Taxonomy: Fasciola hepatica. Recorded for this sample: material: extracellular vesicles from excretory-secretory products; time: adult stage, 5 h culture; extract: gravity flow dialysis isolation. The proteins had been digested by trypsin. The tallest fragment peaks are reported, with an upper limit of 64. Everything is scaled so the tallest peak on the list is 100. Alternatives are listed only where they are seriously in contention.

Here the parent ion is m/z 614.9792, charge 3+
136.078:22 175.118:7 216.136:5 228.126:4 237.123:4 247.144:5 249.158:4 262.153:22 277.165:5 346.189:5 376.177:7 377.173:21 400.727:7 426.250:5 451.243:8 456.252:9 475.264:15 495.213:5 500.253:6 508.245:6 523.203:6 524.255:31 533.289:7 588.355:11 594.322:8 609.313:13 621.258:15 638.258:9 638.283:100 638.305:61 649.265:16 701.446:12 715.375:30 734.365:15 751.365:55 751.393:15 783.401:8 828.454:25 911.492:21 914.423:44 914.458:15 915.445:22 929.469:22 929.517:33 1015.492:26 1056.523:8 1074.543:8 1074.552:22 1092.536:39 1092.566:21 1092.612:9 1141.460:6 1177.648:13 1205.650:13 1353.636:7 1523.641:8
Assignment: SKVGLDDLTYINFDSR (near certain, 99%)
Modifications: none | Elemental formula: C81H127N21O28 | Share of listed intensity explained: 59% | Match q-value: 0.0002 | Source protein: Trematode PH-like domain-containing protein (D915_001584, A0A4E0RYY9) | Residues: 262-277 | Residues the ladder does not order: S1-K2, V3-D7
Annotation:
136.078 22 Y immonium
175.118 7 y1
216.136 5 b2
228.126 4 unassigned
237.123 4 unassigned
247.144 5 unassigned
249.158 4 unassigned
262.153 22 y2
277.165 5 unassigned
346.189 5 unassigned
376.177 7 unassigned
377.173 21 y3
400.727 7 unassigned
426.250 5 unassigned
451.243 8 unassigned
456.252 9 b9-H2O 2+
475.264 15 unassigned
495.213 5 unassigned
500.253 6 unassigned
508.245 6 y8 2+
523.203 6 unassigned
524.255 31 y4
533.289 7 unassigned
588.355 11 unassigned
594.322 8 b11-H2O 2+
609.313 13 precursor-NH3 3+
621.258 15 y5-NH3
638.258 9 unassigned
638.283 100 y5
638.305 61 unassigned
649.265 16 unassigned
701.446 12 unassigned
715.375 30 b7
734.365 15 y6-NH3
751.365 55 y6
751.393 15 unassigned
783.401 8 unassigned
828.454 25 b8
911.492 21 b9-H2O
914.423 44 y7
914.458 15 unassigned
915.445 22 unassigned
929.469 22 unassigned
929.517 33 b9
1015.492 26 y8
1056.523 8 unassigned
1074.543 8 b10-H2O
1074.552 22 unassigned
1092.536 39 unassigned
1092.566 21 b10
1092.612 9 unassigned
1141.460 6 unassigned
1177.648 13 a11
1205.650 13 b11
1353.636 7 unassigned
1523.641 8 unassigned